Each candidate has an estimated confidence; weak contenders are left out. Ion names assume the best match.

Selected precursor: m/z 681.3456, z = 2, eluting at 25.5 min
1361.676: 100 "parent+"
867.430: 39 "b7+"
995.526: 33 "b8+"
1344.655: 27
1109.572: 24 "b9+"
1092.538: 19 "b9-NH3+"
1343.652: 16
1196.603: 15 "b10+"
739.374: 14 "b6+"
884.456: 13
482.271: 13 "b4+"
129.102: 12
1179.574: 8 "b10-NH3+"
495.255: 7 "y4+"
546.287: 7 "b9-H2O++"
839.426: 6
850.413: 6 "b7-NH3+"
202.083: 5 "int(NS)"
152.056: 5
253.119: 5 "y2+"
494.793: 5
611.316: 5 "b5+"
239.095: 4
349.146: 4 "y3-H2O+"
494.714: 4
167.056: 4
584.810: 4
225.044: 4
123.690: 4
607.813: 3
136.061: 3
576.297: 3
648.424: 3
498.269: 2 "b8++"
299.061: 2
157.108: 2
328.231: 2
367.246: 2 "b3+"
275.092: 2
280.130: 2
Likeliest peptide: RPLDEQQKNSF
Confidence: secure
Modified residues: none
Calculated monoisotopic mass: 1360.6735 Da
Share of listed intensity explained: 70%
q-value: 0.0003
Protein's organism: Homo sapiens
Stretches of unproven order: R1-L3

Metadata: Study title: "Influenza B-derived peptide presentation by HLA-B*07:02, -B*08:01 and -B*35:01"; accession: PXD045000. The sample under study is from Homo sapiens. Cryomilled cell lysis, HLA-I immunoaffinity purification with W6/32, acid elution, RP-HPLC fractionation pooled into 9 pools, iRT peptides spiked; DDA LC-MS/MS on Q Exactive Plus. Sample details: strain: C1R.B*35:01; material: B-lymphoblastoid cells; genotype: transfected with HLA-B*35:01; treatment: uninfected; extract: HLA class I peptides immunopurified with W6/32 antibody; fraction: pool 1. The peptides were not produced by a protease digestion step.